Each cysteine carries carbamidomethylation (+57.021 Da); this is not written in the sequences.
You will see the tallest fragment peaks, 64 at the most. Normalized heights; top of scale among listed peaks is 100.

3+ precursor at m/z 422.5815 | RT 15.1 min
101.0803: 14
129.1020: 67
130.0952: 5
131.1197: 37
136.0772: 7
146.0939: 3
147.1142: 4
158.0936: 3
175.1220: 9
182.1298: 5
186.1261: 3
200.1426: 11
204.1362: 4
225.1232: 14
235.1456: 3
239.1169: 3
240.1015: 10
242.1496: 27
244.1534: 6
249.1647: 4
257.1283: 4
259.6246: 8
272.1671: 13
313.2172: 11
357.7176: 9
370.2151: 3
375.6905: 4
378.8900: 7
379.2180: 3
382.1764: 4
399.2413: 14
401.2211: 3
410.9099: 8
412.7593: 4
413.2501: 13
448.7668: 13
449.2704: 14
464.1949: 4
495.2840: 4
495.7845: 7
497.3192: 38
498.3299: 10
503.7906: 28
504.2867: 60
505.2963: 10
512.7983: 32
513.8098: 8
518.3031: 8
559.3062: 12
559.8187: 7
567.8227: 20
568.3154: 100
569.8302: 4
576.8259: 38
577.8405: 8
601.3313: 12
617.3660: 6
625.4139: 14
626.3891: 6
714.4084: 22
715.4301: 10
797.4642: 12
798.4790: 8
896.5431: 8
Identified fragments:
147.11: y1 +K
497.32: y4 +PRP
249.16: y4^2
625.41: y5 +K
797.46: y7 +GD
399.24: y7^2
896.54: y8 +V
448.77: y8^2
512.80: y9^2 +Q
576.83: y10^2 +Q
242.15: b2 +LQ
370.22: b3 +Q
129.10: y1-H2O
503.79: y9-H2O^2
504.29: y9-NH3^2
567.82: y10-H2O^2
568.32: y10-NH3^2
225.12: b2-NH3
449.27: y8^2 M+1
Peptide matches:
- LQQVGDKPRPK | 0.99
Theoretical neutral mass: 1264.7252 Da
Intensity explained: 59%
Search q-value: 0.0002
From protein: Transcription termination/antitermination protein NusG (nusG, P0AFG1)
Residues: 115-125
Organism: Escherichia coli
Observed mass: 1264.723 Da

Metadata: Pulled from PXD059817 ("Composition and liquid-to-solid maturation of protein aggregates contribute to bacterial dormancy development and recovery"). The sample was sourced from Escherichia coli. Recorded for this sample: material: cells; extract: insoluble protein aggregates (detergent-washed pellet). The proteins underwent trypsin digestion. Acquisition was done on Q Exactive HF.